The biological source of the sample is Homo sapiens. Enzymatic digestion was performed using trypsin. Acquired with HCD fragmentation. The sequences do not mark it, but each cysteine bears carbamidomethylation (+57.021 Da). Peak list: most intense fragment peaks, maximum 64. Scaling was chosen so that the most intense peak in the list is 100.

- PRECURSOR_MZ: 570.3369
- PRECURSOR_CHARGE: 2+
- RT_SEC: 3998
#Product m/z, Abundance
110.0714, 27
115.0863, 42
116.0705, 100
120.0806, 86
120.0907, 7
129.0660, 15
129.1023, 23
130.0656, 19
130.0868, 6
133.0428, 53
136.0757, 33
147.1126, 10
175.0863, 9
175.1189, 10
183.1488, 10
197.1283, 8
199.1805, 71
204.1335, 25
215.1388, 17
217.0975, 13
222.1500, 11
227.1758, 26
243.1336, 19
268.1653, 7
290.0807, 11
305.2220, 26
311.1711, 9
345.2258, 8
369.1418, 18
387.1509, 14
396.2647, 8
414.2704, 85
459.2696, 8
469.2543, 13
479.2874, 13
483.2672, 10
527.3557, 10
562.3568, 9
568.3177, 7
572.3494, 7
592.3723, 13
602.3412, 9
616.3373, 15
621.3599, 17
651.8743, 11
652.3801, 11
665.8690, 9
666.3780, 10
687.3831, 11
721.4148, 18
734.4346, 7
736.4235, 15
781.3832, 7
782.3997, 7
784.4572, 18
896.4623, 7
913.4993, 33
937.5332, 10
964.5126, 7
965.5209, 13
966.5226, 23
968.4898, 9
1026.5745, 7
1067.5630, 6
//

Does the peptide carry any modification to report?
None.

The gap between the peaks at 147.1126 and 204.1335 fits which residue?
Peak-to-peak difference 57.0209; matches glycine (G), residue mass 57.0215.

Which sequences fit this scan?
LLEEQLPLGK
Certainty: 99%

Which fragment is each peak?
{"414.2704": "y4", "199.1805": "a2", "913.4993": "y8", "227.1758": "b2", "204.1335": "y2", "129.1023": "y1-18", "784.4572": "y7", "369.1418": "int. EEQ-18", "387.1509": "int. EEQ", "527.3557": "y5", "147.1126": "y1", "1026.5745": "y9", "268.1653": "int. PLG", "130.0868": "y1-17"}

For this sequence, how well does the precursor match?
Error -0.5 ppm vs. calculated m/z 570.3372.